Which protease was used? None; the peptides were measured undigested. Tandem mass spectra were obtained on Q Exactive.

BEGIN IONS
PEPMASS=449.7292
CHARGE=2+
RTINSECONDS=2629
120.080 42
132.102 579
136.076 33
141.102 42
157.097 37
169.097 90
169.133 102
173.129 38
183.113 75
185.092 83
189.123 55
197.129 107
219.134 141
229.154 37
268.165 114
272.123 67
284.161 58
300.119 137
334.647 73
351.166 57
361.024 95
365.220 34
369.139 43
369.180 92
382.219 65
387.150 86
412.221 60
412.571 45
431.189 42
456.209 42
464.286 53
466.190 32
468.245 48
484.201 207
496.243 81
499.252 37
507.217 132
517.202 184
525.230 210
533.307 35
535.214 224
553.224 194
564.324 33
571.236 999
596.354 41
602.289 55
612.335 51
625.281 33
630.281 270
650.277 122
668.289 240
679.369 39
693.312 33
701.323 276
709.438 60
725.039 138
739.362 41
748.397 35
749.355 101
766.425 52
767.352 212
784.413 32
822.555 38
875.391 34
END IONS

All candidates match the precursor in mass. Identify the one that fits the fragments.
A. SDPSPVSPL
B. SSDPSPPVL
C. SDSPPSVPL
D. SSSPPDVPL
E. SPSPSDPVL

Answer E: SPSPSDPVL.

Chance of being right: 98%
Marked peaks: {"132.102": "y1", "185.092": "b2", "272.123": "b3", "369.180": "b4", "456.209": "b5", "571.236": "b6", "668.289": "b7", "767.352": "b8", "351.166": "b4-H2O", "553.224": "b6-H2O", "650.277": "b7-H2O", "749.355": "b8-H2O", "157.097": "a2", "739.362": "a8", "169.133": "internal-PV-CO", "197.129": "internal-PV", "300.119": "internal-PSD", "387.150": "internal-SPSD", "484.201": "internal-PSPSD", "496.243": "internal-PSDPV"}